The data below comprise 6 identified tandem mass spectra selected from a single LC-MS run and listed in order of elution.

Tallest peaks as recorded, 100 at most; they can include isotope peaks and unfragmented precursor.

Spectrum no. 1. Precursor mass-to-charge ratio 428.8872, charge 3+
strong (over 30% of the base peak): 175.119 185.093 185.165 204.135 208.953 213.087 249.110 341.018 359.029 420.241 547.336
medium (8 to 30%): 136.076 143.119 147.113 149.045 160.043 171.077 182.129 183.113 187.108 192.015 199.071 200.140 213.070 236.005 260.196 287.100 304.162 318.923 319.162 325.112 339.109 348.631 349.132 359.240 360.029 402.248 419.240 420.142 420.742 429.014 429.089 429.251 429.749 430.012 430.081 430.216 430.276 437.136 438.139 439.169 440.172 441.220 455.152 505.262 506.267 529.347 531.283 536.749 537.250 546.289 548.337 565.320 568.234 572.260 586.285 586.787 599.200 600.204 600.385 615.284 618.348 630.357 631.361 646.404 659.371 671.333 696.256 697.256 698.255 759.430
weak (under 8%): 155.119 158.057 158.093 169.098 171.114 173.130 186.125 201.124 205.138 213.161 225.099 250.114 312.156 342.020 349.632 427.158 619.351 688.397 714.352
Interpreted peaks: 147.113 y1; 204.135 y2; 319.162 y3; 505.262 y5; 618.348 y6; 536.749 y10(2+); 586.285 y11(2+); 213.161 b2; 186.125 y2-H2O; 187.108 y2-NH3; 185.165 a2; 205.138 y2 13C; 506.267 y5 13C; 537.250 y10(2+) 13C; 586.787 y11(2+) 13C; 619.351 y6 13C
Peptide matches: {"IVDDSHISVDGK": "90%"}
Mods: none | Chemical formula: C54H89N15O21 | Backbone bonds with an ion: 7 of 11 | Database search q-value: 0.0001

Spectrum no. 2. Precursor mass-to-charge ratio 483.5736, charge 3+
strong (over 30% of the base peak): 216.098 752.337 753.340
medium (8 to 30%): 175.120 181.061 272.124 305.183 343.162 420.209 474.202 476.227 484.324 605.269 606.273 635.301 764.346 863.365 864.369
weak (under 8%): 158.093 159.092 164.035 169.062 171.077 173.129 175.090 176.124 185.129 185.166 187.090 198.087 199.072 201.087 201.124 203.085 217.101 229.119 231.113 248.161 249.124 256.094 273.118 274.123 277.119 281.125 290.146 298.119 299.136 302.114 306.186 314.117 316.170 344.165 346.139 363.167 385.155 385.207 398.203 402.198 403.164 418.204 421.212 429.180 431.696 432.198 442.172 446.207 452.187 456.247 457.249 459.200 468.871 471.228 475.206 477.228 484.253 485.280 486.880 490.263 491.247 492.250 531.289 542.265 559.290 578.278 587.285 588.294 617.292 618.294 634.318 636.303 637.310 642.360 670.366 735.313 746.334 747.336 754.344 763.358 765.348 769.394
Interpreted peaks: 248.161 y2; 305.183 y3; 490.263 y5; 634.318 y7; 763.358 y8; 203.085 b2; 274.123 b3; 403.164 b4; 474.202 b5; 587.285 b6; 402.198 y4-NH3; 559.290 y6-H2O; 617.292 y7-NH3; 746.334 y8-NH3; 385.155 b4-H2O; 175.090 a2; 446.207 a5; 306.186 y3 13C; 475.206 b5 13C; 618.294 y7-NH3 13C; 747.336 y8-NH3 13C
Peptide matches: {"MAAEAIVEGSANGTK": "90%"}
Mods: none | Chemical formula: C59H101N17O23S | Backbone bonds with an ion: 10 of 14 | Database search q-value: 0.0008
Further peaks fit a co-eluting peptide: SQFEWDR, charge 2, m/z 484.22; its peaks: 175.120 y1; 216.098 b2; 290.146 y2; 363.167 b3; 476.227 y3; 605.269 y4; 752.337 y5

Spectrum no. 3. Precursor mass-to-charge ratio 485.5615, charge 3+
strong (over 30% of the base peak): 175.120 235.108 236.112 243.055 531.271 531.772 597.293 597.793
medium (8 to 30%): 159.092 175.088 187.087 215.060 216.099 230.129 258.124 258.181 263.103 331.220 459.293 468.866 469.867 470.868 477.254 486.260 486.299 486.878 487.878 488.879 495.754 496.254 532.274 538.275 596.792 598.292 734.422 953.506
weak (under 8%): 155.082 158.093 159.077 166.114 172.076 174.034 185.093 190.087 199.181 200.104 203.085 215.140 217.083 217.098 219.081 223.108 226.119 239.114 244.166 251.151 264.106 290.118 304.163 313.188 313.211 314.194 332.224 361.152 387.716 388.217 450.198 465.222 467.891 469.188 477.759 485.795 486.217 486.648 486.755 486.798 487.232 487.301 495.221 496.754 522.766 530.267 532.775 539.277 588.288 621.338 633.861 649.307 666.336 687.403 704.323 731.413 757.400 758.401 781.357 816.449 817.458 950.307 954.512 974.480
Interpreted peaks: 175.120 y1; 331.220 y2; 166.114 y2(2+); 387.716 y6(2+); 495.754 y8(2+); 531.271 y9(2+); 596.792 y10(2+); 263.103 b2; 158.093 y1-NH3; 313.211 y2-H2O; 530.267 y4-NH3; 757.400 y6-NH3; 235.108 a2; 290.118 int MAS; 236.112 a2 13C; 264.106 b2 13C; 332.224 y2 13C; 531.772 y9(2+) 13C; 532.274 y9(2+) 13C2; 532.775 y9(2+) 13C3; 758.401 y6-NH3 13C
Peptide matches: {"DFMASENLTDRR": "99%"}
Mods: none | Chemical formula: C59H95N19O22S | Backbone bonds with an ion: 6 of 11 | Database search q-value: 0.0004
Further peaks fit a co-eluting peptide: YSQAAGPSLIHEVEPSKK, charge 4, m/z 486.01; its peaks: 450.198 b4; 459.293 y4; 687.403 y6; 816.449 y7; 953.506 y8

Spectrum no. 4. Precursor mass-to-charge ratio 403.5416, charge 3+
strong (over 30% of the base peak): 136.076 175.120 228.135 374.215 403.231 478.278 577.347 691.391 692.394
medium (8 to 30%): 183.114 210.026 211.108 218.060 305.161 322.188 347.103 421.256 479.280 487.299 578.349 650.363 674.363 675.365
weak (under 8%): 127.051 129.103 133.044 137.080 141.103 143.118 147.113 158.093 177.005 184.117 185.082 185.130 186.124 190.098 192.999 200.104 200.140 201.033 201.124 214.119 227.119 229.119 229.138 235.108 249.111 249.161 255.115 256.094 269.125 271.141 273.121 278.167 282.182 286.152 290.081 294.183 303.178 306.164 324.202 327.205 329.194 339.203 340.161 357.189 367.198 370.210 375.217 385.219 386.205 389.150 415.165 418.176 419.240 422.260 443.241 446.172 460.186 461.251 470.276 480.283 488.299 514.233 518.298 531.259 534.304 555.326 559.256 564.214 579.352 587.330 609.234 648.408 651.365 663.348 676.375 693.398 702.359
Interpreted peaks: 175.120 y1; 303.178 y2; 374.215 y3; 487.299 y4; 650.363 y5; 218.060 b2; 347.103 b3; 446.172 b4; 559.256 b5; 158.093 y1-NH3; 286.152 y2-NH3; 357.189 y3-NH3; 470.276 y4-NH3; 418.176 a4; 531.259 a5; 389.150 int C(cam)EV; 133.044 Imm-C(cam); 136.076 Imm-Y; 137.080 Imm-Y 13C; 375.217 y3 13C; 488.299 y4 13C; 651.365 y5 13C
Peptide matches: {"GC(cam)EVLYIAQR": "99%"}
Mods: carbamidomethylation on C2 | Chemical formula: C52H85N15O16S | Backbone bonds with an ion: 8 of 9 | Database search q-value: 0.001
Further peaks fit a co-eluting peptide: INVGVFR, charge 2, m/z 402.74; its peaks: 228.135 b2; 322.188 y2; 327.205 b3; 421.256 y3; 478.278 y4; 577.347 y5; 691.391 y6

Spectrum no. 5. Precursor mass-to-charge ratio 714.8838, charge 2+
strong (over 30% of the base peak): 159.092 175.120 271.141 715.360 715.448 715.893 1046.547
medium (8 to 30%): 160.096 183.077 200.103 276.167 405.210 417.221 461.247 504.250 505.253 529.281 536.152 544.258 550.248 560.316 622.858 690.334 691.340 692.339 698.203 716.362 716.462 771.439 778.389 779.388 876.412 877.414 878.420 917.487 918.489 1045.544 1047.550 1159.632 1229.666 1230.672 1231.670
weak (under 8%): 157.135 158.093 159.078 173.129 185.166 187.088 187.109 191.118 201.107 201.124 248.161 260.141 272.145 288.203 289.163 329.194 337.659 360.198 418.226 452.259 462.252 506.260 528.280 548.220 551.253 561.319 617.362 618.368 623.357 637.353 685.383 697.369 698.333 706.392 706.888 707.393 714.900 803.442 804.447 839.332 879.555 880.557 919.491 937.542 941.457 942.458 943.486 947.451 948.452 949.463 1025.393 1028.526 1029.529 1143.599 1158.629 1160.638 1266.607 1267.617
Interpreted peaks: 175.120 y1; 276.167 y2; 405.210 y3; 617.362 y5; 803.442 y6; 917.487 y7; 1045.544 y8; 1158.629 y9; 1229.666 y10; 200.103 b2; 271.141 b3; 158.093 y1-NH3; 1028.526 y8-NH3; 183.077 b2-NH3; 528.280 int WLVE; 159.092 Imm-W; 160.096 Imm-W 13C; 201.107 b2 13C; 272.145 b3 13C; 618.368 y5 13C; 804.447 y6 13C
Peptide matches: {"AQAIQNWLVETR": "99%"}
Mods: none | Chemical formula: C63H101N19O19 | Backbone bonds with an ion: 9 of 11 | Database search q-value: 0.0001

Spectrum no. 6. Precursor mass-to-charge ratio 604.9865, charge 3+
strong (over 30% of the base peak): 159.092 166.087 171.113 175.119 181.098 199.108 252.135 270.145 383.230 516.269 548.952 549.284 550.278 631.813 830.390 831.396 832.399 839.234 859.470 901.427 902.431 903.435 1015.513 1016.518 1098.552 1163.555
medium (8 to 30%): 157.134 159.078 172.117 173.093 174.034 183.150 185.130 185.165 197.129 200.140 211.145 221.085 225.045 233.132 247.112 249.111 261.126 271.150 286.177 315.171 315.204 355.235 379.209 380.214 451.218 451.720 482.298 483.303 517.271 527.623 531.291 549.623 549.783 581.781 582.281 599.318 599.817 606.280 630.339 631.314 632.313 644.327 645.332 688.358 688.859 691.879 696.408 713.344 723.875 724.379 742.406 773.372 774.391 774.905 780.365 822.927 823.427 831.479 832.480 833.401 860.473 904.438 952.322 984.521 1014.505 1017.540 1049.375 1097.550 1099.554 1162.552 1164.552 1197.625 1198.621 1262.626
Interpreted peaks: 175.119 y1; 379.209 y3; 516.269 y4; 644.327 y5; 773.372 y6; 830.390 y7; 901.427 y8; 451.218 y8(2+); 1014.505 y9; 171.113 b2; 1097.550 y10-CH4SO; 599.318 parent-NH3(3+); 172.117 b2 13C; 380.214 y3 13C; 517.271 y4 13C; 645.332 y5 13C
Peptide matches: {"GLPTALVM(ox)LAGEQHGFR": "99%"}
Mods: oxidation on M8 | Chemical formula: C80H129N23O23S | Backbone bonds with an ion: 9 of 16 | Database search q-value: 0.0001

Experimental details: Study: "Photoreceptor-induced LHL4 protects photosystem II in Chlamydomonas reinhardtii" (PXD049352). The sample analysed here came from Chlamydomonas reinhardtii. Proteins were proteolysed with trypsin. The spectra were recorded on Orbitrap Exploris 480.